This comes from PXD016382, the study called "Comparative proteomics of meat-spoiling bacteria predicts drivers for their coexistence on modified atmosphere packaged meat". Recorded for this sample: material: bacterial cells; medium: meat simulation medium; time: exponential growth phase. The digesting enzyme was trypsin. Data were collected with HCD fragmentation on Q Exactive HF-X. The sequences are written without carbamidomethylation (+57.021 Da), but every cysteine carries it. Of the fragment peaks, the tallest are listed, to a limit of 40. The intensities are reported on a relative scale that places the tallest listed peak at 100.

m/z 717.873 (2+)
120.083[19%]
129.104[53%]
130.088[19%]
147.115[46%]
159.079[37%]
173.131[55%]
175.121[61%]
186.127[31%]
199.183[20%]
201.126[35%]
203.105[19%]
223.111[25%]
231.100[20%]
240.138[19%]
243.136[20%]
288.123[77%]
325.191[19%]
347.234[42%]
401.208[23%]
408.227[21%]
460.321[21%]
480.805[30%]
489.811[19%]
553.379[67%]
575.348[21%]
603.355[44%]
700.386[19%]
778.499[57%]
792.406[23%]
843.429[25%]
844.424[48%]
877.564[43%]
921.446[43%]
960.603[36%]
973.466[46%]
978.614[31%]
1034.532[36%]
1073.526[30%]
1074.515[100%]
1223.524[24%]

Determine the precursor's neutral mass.
Evaluating 2 × (m/z − 1.00728) gives 1433.731 Da.

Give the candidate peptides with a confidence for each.
TGELLENTMGLEK
Estimated probability: 99%
Not ruled out: none close

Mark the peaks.
- 147.115: y(1)
- 792.406: y(7)
- 921.446: y(8)
- 1034.532: y(9)
- 159.079: b(2)
- 288.123: b(3)
- 401.208: b(4)
- 129.104: y(1)-H2O
- 130.088: y(1)-NH3

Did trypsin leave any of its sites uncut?
Count: 0.